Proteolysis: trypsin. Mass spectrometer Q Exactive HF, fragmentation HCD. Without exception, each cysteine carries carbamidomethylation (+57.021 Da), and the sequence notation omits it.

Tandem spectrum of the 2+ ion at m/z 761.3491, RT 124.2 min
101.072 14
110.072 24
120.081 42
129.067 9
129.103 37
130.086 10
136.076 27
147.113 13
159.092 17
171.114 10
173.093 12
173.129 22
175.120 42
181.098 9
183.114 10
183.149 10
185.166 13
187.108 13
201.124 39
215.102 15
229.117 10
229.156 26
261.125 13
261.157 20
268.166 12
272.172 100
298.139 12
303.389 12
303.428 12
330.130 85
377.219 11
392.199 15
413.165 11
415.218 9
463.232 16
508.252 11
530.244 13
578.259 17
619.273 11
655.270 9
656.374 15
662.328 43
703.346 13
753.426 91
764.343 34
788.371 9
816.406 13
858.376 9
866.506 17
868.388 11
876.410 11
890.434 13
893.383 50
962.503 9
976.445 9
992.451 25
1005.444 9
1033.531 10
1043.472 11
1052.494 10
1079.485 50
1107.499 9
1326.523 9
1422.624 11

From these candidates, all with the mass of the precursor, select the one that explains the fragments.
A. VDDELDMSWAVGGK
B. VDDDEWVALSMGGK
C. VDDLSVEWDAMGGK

VDDLSVEWDAMGGK, listed as C.

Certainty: confident
Peak identities: 147.113 [y1 +K], 261.157 [y3 +GG], 392.199 [y4 +M], 463.232 [y5 +A], 578.259 [y6 +D], 764.343 [y7 +W], 893.383 [y8 +E], 992.451 [y9 +V], 1079.485 [y10 +S], 1422.624 [y13 +DDL], 215.102 [b2 +VD], 330.130 [b3 +D], 530.244 [b5 +LS], 129.103 [y1-18], 130.086 [y1-17], 187.108 [a2], 415.218 [internal DLSV], 159.092 [imm W]